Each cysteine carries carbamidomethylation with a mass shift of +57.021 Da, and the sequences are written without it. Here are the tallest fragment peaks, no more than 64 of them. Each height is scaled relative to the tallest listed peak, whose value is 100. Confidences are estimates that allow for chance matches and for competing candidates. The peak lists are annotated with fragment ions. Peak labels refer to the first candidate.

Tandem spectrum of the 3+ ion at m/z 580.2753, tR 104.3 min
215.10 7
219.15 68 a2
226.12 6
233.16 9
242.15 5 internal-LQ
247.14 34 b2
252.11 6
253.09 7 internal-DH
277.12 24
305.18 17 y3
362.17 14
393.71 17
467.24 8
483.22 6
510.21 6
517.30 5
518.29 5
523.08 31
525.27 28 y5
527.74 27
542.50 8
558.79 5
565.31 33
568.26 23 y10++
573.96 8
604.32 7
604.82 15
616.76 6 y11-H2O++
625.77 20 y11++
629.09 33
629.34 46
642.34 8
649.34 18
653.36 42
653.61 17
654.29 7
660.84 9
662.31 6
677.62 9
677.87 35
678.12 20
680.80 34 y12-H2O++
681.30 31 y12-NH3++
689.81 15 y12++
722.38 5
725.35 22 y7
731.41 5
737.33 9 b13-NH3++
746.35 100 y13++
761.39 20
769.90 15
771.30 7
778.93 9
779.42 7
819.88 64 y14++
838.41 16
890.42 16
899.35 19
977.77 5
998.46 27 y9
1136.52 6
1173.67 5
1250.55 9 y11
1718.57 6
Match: VFLQDHCLAEGYGTK at M+1, fairly high
Modifications: only the fixed ones; Theoretical neutral mass: 1736.8192 Da; Bonds covered: 9 of 14; Order not shown by the fragments: C7-L8, A9-E10, G11-Y12, G13-K15

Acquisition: Organism: Homo sapiens. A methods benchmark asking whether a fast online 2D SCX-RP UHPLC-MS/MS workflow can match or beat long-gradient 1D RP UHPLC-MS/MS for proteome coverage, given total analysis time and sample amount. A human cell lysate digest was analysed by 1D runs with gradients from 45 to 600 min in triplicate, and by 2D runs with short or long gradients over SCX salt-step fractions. The sample: material: cell lysate tryptic digest; method: 1D RP UHPLC-MS/MS, 360 min gradient. Protease for the digest: trypsin. Peptide fragmentation: HCD.